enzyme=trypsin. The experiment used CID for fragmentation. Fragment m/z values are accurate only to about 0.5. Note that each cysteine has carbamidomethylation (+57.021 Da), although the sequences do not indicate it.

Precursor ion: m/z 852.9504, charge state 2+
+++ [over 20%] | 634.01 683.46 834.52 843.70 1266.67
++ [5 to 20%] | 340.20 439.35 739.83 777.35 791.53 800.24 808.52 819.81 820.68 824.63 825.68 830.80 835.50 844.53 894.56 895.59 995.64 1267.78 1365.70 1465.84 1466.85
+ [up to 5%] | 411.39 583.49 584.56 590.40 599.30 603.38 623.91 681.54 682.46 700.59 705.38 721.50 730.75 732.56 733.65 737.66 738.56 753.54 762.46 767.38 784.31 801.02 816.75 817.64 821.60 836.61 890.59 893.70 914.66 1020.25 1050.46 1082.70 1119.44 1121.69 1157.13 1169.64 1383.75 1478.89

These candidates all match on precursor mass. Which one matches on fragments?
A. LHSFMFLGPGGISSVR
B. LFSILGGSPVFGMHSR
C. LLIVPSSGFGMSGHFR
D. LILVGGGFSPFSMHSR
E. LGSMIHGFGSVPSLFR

Answer C: LLIVPSSGFGMSGHFR. A count of matched b and y ions gives 0 for A, 0 for B, 17 for C, 9 for D and 2 for E.

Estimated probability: 99%
Ion assignments: b_3 at 340.20 | a_4 at 411.39 | b_4 at 439.35 | y_5 at 603.38 | y_12 2+ at 634.01 | a_7 at 682.46 | y_13 2+ or b_14-H2O 2+ at 683.46 | y_14 2+ at 739.83 | b_8 at 767.38 | y_7 at 791.53 | precursor-H2O 2+ at 843.70 | b_9 at 914.66 | y_9 at 995.64 | y_10 at 1082.70 | y_11 at 1169.64 | y_12 at 1266.67 | y_12 isotope at 1267.78 | y_13 at 1365.70 | b_14 at 1383.75 | y_14 at 1478.89